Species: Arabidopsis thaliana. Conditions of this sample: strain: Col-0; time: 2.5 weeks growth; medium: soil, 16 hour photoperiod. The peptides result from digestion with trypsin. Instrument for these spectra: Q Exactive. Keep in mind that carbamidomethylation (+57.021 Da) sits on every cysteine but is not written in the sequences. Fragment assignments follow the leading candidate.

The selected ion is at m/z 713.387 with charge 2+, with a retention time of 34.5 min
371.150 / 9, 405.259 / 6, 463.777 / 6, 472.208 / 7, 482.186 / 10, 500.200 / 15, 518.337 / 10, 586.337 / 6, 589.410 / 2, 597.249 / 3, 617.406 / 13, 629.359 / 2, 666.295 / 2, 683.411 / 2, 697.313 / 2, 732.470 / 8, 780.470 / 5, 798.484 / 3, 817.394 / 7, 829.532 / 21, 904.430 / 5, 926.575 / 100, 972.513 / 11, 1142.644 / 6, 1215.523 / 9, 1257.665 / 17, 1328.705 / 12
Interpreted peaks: 732.470 -> y6, 829.532 -> y7, 926.575 -> y8, 1142.644 -> y10, 1257.665 -> y11, 1328.705 -> y12, 371.150 -> b4, 500.200 -> b5, 597.249 -> b6, 904.430 -> b9, 482.186 -> b5-H2O, 683.411 -> internal-PPLLVY
What it could be:
1. PADSEPPPLLVYK - confident
PTMs: none | Calculated monoisotopic mass: 1424.7551 Da | Intensity explained: 69% | Backbone bonds with an ion: 8 of 12 | Precursor neutral mass: 1424.759 Da